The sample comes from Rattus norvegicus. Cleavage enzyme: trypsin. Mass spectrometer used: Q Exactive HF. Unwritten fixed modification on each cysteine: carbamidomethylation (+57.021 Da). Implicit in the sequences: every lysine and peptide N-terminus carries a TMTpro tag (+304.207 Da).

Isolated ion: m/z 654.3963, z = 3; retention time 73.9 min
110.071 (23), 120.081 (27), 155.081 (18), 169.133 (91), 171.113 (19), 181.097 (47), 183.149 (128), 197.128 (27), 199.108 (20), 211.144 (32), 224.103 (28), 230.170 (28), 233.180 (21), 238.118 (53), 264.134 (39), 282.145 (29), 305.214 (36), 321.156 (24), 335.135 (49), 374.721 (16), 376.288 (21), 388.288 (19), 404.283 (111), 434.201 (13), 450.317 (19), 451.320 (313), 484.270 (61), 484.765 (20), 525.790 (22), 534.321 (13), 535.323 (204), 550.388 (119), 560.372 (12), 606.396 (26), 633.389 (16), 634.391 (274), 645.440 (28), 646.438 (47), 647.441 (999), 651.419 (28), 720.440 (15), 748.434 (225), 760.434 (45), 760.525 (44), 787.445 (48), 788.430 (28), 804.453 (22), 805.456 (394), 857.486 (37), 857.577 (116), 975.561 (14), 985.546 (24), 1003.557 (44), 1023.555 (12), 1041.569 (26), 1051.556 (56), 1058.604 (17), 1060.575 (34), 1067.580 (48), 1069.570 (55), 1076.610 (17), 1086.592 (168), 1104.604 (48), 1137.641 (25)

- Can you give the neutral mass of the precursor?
  The neutral mass is 1960.167 Da, from (m/z − 1.00728) × 3.

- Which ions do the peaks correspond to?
  647.441 y3, 805.456 b5, 451.320 y1, 634.391 b3, 748.434 b4, 535.323 b2, 1086.592 b8-H2O, 183.149 int PI-CO, 550.388 y2, 857.577 y5, 404.283 b1, 169.133 int PV-CO, 787.445 b5-H2O, 1104.604 b8, 181.097 int PT-H2O, 760.525 y4, 1003.557 b7, 305.214 tag ion, 211.144 int PI, 788.430 b5-NH3, 197.128 int PV, 606.396 a3, 985.546 b7-H2O, 376.288 a1, 199.108 int PT, 171.113 int PT-CO, 155.081 int GP, 1076.610 a8, 720.440 a4, 975.561 a7

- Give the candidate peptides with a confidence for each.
  VMVNGPTTPIPVK
Match confidence: firm

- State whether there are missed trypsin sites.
  Zero.

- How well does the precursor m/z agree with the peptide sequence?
  m/z calculated: 654.3965. Resulting error: -0.3 ppm.

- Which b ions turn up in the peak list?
  b1, b2, b3, b4, b5, b7 and b8.